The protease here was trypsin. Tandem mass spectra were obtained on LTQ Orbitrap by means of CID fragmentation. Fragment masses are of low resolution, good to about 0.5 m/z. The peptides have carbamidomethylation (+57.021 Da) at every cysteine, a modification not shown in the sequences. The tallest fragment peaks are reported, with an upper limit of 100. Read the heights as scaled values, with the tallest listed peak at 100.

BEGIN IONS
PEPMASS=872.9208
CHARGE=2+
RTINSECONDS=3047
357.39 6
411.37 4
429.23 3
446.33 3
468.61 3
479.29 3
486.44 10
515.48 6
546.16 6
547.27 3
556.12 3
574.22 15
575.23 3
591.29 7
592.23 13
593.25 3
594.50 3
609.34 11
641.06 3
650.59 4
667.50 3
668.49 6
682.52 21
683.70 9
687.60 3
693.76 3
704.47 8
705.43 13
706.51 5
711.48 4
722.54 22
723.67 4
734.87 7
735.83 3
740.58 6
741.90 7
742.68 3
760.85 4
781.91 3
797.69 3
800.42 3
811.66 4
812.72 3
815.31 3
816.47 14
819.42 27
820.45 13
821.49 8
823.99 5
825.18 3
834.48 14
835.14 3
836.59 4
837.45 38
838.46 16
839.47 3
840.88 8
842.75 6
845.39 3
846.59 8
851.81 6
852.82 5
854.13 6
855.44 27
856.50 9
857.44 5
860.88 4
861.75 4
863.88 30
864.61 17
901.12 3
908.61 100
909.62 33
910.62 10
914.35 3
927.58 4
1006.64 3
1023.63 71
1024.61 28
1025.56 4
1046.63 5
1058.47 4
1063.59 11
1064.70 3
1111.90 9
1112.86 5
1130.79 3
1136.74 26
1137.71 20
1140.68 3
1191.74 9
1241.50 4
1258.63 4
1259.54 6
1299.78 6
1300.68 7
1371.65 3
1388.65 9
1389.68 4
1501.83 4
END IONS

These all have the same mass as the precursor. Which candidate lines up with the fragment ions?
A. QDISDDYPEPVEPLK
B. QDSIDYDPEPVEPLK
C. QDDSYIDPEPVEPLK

Choose C, QDDSYIDPEPVEPLK. The number of matched b and y ions is 10 for A, 12 for B and 18 for C.

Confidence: secure, 99%
Fragment assignments:
357.39  y3
429.23  b4-NH3
446.33  b4
486.44  y4
591.29  b5-H2O
592.23  b5-NH3
593.25  b5-NH3 isotope
609.34  b5
682.52  y6
683.70  y6 isotope
704.47  b6-H2O
705.43  b6-NH3
706.51  b6-NH3 isotope
722.54  b6
723.67  b6 isotope
811.66  y7
812.72  y7 isotope
819.42  b7-H2O
837.45  b7
838.46  b7 isotope
863.88  prec-H2O^2+
908.61  y8
909.62  y8 isotope
1006.64  y9-NH3
1023.63  y9
1024.61  y9 isotope
1063.59  b9
1064.70  b9 isotope
1136.74  y10
1137.71  y10 isotope
1299.78  y11
1371.65  b12-NH3
1388.65  b12
1389.68  b12 isotope
1501.83  y13